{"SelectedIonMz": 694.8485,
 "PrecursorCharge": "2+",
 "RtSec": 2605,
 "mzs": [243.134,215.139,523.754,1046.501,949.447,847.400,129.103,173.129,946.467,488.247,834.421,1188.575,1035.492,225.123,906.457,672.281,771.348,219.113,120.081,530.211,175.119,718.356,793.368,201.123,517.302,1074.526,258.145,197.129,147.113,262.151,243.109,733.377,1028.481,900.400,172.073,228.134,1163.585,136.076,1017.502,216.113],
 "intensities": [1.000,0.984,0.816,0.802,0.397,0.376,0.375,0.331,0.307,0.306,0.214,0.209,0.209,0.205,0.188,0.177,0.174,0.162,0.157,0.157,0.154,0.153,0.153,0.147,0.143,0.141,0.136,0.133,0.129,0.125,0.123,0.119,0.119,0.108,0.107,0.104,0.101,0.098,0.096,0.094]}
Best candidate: TVNGAVEMVPESR (very strong)
Chemical formula: C57H97N17O21S
Intensity explained: 26%
Backbone bonds with an ion: 9 of 12
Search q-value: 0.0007
From protein: DNA-directed RNA polymerase subunit beta (rpoB, Q18CF1)
Location: 616-628
Species: Clostridioides difficile
Peak identities:
| m/z | ion |
|---|---|
| 847.400 | y7 |
| 173.129 | a2 |
| 946.467 | y8 |
| 488.247 | y4 |
| 1188.575 | y11 |
| 175.119 | y1 |
| 718.356 | y6 |
| 201.123 | b2 |
| 1074.526 | y10 |
| 262.151 | y2 |
| 243.109 | int NGA |
| 228.134 | int GAV |
| 1017.502 | y9 |

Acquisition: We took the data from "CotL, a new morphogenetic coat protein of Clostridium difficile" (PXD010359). Source organism: Clostridioides difficile 630. Recorded for this sample: strain: 630; material: spores; extract: total spore proteins, urea 8 M. The proteins were cleaved with trypsin. Fragment spectra were generated by HCD and measured on Q Exactive HF.